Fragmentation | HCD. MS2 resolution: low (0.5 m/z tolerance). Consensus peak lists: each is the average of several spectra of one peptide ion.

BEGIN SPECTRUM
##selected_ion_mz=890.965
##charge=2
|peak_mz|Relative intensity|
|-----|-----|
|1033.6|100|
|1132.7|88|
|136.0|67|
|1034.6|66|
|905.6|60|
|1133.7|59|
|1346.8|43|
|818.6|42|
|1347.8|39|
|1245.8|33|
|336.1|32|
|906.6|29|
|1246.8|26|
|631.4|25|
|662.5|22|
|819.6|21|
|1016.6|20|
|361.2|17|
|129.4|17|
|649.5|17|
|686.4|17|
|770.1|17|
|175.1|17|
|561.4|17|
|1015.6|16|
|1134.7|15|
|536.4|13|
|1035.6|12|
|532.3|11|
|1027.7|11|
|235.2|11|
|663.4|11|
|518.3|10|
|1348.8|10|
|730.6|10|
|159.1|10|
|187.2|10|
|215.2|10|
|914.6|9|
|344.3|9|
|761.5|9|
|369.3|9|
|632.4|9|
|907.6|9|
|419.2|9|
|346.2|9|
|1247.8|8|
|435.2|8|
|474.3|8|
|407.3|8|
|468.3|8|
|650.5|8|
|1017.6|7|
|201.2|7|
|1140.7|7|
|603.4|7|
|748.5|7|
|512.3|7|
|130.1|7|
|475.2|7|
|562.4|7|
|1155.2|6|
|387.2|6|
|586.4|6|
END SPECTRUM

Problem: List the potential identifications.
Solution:
- GDYVTLVQSGVTSIWR	99%

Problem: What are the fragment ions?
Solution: 1033.6: y9; 1132.7: y10; 136.0: Imm-Y; 1034.6: y9 13C; 905.6: y8; 1133.7: y10 13C; 1346.8: y12; 818.6: y7; 1347.8: y12 13C; 1245.8: y11; 336.1: b3; 906.6: y8 13C; 1246.8: y11 13C; 631.4: b6-H2O; 662.5: y5; 819.6: y7 13C; 1016.6: y9-NH3; 361.2: y2; 649.5: b6; 175.1: y1; 561.4: y4; 1015.6: y9-H2O; 536.4: b5; 663.4: y5 13C; 518.3: b5-H2O; 730.6: b7-H2O; 159.1: Imm-W; 344.3: y2-NH3; 761.5: y6; 632.4: b6-H2O 13C; 435.2: b4; 474.3: y3; 407.3: a4; 650.5: b6 13C; 1017.6: y9-NH3 13C; 748.5: b7; 562.4: y4 13C

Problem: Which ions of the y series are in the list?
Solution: y1, y2, y3, y4, y5, y6, y7, y8, y9, y10, y11 and y12.

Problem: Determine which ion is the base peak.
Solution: m/z 1033.6 is identified as y9, representing the last 9 residues (QSGVTSIWR), charge 1+.